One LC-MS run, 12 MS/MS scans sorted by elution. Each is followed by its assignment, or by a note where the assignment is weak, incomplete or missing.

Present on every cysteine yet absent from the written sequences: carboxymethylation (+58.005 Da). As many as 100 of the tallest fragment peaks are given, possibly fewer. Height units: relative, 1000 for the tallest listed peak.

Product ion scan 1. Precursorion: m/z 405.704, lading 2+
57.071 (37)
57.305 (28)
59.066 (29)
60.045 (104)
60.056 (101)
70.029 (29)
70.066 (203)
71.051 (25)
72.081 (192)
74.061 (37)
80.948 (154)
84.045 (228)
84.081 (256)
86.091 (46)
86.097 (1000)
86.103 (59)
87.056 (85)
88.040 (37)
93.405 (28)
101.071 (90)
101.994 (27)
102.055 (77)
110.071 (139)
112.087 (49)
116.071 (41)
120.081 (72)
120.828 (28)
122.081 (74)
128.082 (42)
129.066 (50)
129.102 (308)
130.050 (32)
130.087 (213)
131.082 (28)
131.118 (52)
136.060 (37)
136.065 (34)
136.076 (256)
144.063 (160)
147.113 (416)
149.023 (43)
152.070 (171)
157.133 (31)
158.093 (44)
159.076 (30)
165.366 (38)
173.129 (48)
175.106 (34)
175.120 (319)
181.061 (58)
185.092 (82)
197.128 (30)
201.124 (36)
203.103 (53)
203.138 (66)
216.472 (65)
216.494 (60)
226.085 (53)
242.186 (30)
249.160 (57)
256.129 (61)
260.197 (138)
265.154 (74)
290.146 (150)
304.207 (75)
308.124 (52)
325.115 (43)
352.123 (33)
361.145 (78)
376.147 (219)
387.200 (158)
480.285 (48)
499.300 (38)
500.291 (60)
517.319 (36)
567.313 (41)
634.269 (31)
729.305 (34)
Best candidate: none found
Observed mass: 809.393 Da

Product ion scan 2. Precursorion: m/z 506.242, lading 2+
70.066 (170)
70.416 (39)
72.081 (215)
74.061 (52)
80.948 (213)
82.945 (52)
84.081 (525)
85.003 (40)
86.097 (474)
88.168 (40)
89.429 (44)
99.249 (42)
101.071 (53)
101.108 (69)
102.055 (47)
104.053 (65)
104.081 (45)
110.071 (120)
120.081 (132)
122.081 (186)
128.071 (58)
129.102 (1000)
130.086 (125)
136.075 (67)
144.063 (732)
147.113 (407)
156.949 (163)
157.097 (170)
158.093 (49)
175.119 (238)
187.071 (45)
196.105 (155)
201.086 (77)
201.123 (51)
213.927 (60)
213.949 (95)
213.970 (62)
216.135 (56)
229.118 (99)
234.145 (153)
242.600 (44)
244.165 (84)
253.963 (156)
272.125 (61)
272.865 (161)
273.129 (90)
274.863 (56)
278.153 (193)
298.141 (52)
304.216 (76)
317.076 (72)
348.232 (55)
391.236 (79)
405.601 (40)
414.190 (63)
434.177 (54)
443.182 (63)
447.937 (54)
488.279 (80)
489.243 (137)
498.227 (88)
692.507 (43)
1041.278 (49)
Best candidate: no reliable match
Observed mass: 1010.469 Da

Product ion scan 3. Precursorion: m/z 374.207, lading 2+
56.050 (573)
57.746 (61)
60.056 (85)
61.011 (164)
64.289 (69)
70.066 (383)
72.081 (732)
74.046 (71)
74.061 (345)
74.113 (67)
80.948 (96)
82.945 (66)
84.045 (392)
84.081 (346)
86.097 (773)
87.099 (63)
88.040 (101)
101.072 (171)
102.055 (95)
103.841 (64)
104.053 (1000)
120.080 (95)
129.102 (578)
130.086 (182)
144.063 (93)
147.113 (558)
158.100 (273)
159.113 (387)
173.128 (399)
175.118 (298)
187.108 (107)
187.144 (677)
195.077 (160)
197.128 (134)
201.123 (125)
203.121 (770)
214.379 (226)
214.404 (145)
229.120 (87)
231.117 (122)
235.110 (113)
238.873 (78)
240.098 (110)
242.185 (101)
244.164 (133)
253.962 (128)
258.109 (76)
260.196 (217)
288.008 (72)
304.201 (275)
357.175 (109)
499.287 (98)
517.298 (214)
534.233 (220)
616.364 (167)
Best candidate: MVDAALK [0.65]
Observed mass: 746.399 Da
Annotated peaks:
| m/z | ion |
|---|---|
| 104.053 | Imm-M |
| 86.097 | Imm-L/I |
| 203.121 | a(2) |
| 72.081 | Imm-V |
| 129.102 | y(1)-18 |
| 147.113 | y(1) |
| 84.081 | Imm-K-17 |
| 260.196 | y(2) |
| 517.298 | y(5) |
| 130.086 | y(1)-17 |
| 616.364 | y(6) |
| 231.117 | b(2) |
| 357.175 | internal VDAA |
| 242.185 | y(2)-18 |
| 88.040 | Imm-D |
| 499.287 | y(5)-18 |
| 258.109 | internal DAA |
| 87.099 | Imm-L/I 13C |

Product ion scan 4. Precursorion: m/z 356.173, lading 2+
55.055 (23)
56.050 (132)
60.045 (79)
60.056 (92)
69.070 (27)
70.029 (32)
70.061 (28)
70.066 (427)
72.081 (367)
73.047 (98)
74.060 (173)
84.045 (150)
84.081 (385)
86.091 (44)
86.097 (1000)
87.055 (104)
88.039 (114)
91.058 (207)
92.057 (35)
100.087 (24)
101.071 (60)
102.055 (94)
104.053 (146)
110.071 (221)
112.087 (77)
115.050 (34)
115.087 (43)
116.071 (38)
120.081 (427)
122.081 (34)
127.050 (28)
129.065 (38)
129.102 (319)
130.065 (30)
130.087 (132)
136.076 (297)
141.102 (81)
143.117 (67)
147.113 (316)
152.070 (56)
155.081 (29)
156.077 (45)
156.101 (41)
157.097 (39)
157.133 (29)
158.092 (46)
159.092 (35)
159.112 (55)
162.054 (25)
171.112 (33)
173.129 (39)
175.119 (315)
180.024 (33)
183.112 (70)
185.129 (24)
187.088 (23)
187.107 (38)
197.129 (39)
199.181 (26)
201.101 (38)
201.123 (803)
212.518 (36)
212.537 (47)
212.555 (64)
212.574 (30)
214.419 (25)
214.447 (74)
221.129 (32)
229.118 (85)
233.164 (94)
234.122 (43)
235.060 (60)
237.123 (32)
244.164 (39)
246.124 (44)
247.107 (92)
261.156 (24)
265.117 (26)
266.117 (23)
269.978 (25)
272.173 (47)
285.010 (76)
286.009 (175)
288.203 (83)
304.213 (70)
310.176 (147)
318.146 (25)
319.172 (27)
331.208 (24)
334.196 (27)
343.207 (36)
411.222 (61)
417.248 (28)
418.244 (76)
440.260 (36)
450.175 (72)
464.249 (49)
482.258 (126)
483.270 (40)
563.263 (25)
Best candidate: unidentified
Observed mass: 710.331 Da

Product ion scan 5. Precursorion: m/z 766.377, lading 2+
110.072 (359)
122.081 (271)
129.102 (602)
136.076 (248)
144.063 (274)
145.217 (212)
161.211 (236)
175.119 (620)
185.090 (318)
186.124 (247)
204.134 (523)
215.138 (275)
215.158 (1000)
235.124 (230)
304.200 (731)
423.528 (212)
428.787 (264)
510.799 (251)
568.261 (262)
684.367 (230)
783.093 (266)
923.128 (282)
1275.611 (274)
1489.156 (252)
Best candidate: none found
Observed mass: 1530.739 Da

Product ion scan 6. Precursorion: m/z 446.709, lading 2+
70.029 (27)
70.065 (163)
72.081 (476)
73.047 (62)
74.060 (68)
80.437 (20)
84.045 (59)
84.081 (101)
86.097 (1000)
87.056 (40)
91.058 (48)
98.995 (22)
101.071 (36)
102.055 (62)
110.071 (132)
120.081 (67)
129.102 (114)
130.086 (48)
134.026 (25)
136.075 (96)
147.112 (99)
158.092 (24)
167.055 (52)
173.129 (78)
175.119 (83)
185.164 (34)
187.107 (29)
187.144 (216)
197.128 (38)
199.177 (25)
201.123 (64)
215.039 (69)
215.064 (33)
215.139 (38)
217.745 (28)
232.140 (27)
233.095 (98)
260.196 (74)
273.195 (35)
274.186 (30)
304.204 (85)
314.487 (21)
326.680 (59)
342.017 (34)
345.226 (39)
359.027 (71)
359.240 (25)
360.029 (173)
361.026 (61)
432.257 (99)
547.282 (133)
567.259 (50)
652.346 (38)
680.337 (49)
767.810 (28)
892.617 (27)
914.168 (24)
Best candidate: unassigned
Observed mass: 891.403 Da

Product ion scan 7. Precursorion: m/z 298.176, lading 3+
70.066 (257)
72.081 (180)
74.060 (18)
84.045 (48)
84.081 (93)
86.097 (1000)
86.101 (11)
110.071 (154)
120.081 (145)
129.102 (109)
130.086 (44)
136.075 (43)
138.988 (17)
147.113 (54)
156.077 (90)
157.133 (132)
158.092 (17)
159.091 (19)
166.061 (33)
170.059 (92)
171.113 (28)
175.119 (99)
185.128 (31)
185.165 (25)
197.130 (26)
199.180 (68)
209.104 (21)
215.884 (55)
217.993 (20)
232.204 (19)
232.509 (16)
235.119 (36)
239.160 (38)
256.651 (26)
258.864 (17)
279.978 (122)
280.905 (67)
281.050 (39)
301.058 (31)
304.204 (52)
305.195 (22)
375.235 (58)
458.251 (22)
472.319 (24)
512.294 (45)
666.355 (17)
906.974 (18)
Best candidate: no peptide assigned
Observed mass: 891.506 Da

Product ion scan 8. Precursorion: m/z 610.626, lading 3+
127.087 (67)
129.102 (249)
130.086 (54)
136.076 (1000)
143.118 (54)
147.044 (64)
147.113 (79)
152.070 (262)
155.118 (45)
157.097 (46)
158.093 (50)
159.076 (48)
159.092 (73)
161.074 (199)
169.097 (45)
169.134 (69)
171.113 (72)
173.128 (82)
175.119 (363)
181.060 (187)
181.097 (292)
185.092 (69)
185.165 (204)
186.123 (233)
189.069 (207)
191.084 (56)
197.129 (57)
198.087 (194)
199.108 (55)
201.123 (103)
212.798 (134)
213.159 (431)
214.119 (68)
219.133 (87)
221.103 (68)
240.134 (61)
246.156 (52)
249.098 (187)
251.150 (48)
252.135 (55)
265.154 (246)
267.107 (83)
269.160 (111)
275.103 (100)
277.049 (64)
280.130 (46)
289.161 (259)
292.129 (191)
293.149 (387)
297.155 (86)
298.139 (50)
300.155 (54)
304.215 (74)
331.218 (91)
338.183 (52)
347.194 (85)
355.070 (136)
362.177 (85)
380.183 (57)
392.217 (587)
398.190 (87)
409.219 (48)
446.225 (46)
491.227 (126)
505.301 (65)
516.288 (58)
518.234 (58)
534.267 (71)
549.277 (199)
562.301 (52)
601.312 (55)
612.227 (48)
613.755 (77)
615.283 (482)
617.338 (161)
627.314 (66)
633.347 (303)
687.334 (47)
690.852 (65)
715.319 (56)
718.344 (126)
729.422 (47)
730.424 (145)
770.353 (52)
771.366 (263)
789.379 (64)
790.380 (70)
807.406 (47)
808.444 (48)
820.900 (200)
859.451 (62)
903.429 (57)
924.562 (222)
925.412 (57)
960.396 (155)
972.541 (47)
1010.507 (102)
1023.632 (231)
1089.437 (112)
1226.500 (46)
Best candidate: not identified
Observed mass: 1828.856 Da

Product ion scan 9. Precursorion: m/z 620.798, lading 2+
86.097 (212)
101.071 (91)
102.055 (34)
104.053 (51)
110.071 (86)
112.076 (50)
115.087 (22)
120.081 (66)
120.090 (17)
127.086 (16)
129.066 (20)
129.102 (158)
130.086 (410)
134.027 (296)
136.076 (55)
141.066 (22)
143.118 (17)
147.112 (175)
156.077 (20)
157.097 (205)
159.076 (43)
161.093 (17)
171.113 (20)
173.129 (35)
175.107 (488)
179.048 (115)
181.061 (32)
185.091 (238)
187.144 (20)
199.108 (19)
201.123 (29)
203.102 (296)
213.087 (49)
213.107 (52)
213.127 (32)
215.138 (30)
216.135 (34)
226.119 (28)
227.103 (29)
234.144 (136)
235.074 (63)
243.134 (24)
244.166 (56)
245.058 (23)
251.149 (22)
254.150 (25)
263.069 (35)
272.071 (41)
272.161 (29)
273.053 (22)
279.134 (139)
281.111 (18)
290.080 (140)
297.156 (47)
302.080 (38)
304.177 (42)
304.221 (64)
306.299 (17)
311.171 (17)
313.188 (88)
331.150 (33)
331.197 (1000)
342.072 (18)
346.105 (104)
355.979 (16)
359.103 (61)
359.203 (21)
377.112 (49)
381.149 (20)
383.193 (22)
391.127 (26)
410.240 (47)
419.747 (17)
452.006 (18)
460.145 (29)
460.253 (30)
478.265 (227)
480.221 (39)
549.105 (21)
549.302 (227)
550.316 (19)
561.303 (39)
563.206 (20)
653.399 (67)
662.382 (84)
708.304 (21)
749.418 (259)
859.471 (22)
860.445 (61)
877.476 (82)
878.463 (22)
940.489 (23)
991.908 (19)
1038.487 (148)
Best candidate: unknown
Observed mass: 1239.581 Da

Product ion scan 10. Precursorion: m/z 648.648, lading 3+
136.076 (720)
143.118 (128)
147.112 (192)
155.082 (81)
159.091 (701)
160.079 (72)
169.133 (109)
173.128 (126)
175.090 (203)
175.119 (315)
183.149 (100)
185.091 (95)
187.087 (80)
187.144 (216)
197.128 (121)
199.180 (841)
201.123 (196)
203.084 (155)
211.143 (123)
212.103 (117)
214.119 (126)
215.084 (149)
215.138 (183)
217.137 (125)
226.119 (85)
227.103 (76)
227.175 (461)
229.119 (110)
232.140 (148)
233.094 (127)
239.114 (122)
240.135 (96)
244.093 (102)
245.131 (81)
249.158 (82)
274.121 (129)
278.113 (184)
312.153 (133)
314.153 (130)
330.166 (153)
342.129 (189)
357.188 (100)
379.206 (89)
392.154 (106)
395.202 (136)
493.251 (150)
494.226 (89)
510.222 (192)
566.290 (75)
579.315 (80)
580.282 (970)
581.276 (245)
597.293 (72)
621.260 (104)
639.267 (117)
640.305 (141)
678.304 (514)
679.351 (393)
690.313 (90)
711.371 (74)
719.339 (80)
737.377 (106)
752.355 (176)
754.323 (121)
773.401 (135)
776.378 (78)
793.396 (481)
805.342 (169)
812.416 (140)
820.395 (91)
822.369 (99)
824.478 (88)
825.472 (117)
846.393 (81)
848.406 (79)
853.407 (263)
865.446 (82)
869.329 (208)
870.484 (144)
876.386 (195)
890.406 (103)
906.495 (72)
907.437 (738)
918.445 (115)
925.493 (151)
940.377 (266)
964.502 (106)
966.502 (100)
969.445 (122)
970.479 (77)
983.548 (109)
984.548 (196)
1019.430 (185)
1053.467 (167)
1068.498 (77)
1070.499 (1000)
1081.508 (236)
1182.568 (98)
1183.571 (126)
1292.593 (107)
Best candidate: TKGPVEAELPEDPSMMGR [0.70]
Observed mass: 1942.922 Da
Annotated peaks:
| m/z | ion |
|---|---|
| 678.304 | y(6) |
| 175.119 | y(1) |
| 876.386 | b(17)-18^2+ |
| 510.222 | y(9)^2+ |
| 1019.430 | y(9) |
| 925.493 | b(9) |
| 232.140 | y(2) |
| 812.416 | b(8) |
| 494.226 | y(4) |
Likely also present: LLYNNVSNFGR, 2+, precursor 648.84. Ions: b(2) 227.175, y(3) 379.206, y(4) 493.251, y(5) 580.282, y(6) 679.351, y(7) 793.396, y(8) 907.437, y(9) 1070.499

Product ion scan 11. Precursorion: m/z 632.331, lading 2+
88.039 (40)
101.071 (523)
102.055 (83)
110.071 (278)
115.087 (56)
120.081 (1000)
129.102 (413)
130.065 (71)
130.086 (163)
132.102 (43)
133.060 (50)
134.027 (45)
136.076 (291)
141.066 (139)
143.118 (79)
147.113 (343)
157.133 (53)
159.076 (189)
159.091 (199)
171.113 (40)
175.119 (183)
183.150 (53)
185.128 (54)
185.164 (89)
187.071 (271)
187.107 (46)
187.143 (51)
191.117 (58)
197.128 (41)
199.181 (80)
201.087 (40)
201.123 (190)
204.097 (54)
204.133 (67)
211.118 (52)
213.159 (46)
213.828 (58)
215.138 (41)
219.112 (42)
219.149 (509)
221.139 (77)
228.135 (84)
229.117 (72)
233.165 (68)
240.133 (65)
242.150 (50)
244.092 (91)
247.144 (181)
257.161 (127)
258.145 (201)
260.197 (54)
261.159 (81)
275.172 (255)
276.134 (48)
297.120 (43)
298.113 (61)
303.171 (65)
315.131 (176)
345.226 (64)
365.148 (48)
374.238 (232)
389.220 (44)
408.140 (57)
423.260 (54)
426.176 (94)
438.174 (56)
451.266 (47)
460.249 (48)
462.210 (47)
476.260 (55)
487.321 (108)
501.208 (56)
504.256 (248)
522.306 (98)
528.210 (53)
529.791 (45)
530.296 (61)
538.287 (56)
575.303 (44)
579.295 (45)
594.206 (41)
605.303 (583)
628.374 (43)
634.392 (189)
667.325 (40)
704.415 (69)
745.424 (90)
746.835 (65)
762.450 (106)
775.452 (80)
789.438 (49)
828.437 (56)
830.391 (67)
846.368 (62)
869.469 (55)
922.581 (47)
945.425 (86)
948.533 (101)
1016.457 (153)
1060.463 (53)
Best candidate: none found
Observed mass: 1262.647 Da
Several fragments fit a peptide of similar m/z: VFADYEDYIK, 2+, precursor 631.80. Ions: y(1) 147.113, b(2) 247.144, y(2) 260.197, y(3) 423.260, y(4) 538.287, y(5) 667.325, y(6) 830.391, y(7) 945.425, y(8) 1016.457

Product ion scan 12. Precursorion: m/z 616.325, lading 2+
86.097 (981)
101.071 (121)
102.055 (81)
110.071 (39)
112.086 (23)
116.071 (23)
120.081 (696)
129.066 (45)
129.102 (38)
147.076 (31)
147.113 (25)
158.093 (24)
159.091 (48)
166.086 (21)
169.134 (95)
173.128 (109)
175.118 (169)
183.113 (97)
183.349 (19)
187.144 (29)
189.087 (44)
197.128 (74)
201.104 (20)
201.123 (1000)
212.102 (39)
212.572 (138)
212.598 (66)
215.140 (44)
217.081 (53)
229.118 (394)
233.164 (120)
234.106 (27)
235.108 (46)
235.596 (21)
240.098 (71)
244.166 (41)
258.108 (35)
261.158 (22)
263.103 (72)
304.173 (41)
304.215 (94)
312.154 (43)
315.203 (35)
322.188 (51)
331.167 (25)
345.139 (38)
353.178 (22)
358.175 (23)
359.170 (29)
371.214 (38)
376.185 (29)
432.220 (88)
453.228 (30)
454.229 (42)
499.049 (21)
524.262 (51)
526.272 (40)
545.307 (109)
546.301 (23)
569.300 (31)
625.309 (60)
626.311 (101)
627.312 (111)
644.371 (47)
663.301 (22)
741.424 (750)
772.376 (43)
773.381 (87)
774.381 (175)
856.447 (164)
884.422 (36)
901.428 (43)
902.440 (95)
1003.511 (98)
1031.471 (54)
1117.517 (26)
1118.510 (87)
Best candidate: DLFDPIIQDR [0.35]
Observed mass: 1230.635 Da
Annotated peaks:
| m/z | ion |
|---|---|
| 201.123 | a(2) |
| 86.097 | Imm-L/I |
| 741.424 | y(6) |
| 120.081 | Imm-F |
| 229.118 | b(2) |
| 175.118 | y(1) |
| 856.447 | y(7) |
| 101.071 | Imm-Q |
| 233.164 | internal LF-28 |
| 1003.511 | y(8) |
| 263.103 | internal FD |
| 644.371 | y(5) |
| 235.108 | internal FD-28 |
| 371.214 | y(6)^2+ |
| 376.185 | b(3) |
| 158.093 | y(1)-17 |
| 358.175 | b(3)-18 |
| 112.086 | Imm-R-17 |
| 261.158 | internal LF |

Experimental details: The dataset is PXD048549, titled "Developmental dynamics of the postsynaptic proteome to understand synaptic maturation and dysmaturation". Species in the dataset: Callithrix jacchus and Mus musculus. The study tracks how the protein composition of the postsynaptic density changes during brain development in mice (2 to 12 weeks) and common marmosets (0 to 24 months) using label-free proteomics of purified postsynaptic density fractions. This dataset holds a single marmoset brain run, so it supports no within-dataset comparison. Postsynaptic density purified by differential and sucrose gradient centrifugation; reduction, carboxymethylation, desalting, trypsin digestion; nano-LC C18 250 min gradient on Q Exactive HF-X, positive mode, top-10 data-dependent acquisition, label-free quantification. Conditions of this sample: health: normal; time: adult; extract: postsynaptic density fraction. The digest was prepared with trypsin. Note that the data were acquired on Q Exactive HF-X with HCD fragmentation.